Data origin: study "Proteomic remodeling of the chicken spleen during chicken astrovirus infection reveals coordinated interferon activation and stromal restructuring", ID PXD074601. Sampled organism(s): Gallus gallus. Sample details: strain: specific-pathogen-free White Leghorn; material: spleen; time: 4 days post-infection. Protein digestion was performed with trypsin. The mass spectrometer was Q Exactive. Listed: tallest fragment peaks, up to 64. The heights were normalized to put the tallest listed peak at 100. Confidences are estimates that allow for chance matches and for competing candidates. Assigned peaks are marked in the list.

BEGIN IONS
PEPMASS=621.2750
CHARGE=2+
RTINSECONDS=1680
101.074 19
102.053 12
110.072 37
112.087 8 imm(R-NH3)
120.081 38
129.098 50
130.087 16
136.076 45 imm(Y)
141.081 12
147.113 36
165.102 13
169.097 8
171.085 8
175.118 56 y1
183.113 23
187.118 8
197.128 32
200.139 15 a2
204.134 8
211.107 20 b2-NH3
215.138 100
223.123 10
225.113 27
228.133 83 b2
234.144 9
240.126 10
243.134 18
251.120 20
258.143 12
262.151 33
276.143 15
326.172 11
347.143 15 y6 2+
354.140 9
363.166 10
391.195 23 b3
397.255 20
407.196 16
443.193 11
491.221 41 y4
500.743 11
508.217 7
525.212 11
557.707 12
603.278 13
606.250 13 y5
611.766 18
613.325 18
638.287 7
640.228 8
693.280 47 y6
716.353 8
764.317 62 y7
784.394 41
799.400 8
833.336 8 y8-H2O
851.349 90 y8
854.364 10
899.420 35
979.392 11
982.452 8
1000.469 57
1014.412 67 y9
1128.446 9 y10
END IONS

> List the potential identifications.
LNYSASDSNDR (confidence 99%)